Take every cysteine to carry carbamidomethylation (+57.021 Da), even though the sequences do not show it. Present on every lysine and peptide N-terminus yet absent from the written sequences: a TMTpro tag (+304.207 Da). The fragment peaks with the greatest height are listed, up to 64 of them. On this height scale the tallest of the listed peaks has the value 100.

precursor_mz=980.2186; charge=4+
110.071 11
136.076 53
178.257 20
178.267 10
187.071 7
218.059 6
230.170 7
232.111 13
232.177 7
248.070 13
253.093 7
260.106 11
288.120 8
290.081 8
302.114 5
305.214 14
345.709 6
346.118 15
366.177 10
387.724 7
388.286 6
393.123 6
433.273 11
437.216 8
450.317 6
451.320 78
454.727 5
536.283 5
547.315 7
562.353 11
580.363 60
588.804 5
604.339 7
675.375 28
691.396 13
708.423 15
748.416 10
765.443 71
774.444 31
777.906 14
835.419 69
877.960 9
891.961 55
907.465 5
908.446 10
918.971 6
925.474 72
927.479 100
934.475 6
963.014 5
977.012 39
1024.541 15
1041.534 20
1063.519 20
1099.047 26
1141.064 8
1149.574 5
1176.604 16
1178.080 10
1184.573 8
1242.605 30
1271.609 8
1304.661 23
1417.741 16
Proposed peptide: QNGAVCELQIHDLAVEDTGEYSCVCGQEK
Assignment confidence: very strong, 99%
Runners-up: none
PTMs: only the fixed ones | Chemical formula: C151[13C]14H263N41[15N]4O58S3 | Matched intensity: 92% | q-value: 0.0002 | Source protein: Obscurin (Obscn, A2AAJ9) | Protein's organism: Mus musculus | Precursor neutral mass: 3916.845 Da
Labelled peaks: b14 2+ 927.48, y1 451.32, y5 925.47, y4 765.44, b12 2+ 835.42, y2 580.36, b13 2+ 891.96, imm. Y 136.08, b15 2+ 977.01, b5 774.44, b20 2+ 1242.61, b4 675.38, b17 2+ 1099.05, b9 1304.66, b7 1063.52, b16 2+ 1041.53, b8 1176.60, b10 1417.74, y3 708.42, y6 1024.54, int CGQ 346.12, b11 2+ 777.91, whole tag 305.21, y3-NH3 691.40, int SC 248.07, int VC-CO 232.11, b1 433.27, y2-H2O 562.35, int VC 260.11, imm. H 110.07, b19 2+ 1178.08, int IHD 366.18, y5-NH3 908.45, y4-NH3 748.42, b18-NH3 2+ 1141.06, y8 1271.61, int HDLA 437.22, y7 1184.57, int TGE 288.12, int CE 290.08, int HD 253.09, int GE 187.07, b2 547.32, b3 604.34, b14-NH3 2+ 918.97, y3-H2O 2+ 345.71, b6 934.48, int CG 218.06, y5-H2O 907.47, b18 2+ 1149.57, y5-NH3 2+ 454.73

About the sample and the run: The sample was obtained from Mus musculus. Sample details: material: heart. Peptides were produced with trypsin as the protease. Acquired on Orbitrap Fusion Lumos with HCD.